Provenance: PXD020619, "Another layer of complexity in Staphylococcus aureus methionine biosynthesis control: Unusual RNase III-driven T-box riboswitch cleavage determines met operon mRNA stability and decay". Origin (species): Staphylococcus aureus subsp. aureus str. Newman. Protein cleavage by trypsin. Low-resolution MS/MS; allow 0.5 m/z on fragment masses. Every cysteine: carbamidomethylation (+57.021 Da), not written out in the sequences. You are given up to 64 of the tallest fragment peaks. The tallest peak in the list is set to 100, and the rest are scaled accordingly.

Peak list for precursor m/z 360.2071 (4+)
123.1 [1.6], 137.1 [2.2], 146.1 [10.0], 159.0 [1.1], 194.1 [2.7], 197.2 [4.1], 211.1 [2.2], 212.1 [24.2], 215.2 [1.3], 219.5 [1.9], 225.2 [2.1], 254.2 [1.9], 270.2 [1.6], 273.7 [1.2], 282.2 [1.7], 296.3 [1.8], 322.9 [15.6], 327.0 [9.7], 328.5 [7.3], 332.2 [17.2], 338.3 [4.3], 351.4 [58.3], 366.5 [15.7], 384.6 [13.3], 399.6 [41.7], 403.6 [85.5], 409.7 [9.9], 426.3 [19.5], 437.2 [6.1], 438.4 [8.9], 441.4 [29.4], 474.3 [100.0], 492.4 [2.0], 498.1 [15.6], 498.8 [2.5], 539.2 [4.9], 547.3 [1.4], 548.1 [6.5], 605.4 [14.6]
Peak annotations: y1-H2O+ = 137.1; y2-H2O+ = 194.1; y2+ = 212.1; y3+ or y6++ = 327.0; y10+++ = 366.5; b7-H2O++ = 384.6; y11+++ = 399.6; b11+++ = 409.7; y4+ = 426.3; b8-H2O++ = 441.4; y5+ = 539.2
Likeliest peptide: QLVNHGHILVDGK[Label:13C(6)15N(2)] - high, 99%
Mods: a heavy SILAC label on K13
Monoisotopic mass: 1436.7979 Da
Precursor error: +0.9 ppm
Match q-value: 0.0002
Species: Staphylococcus aureus
Neutral mass: 1436.799 Da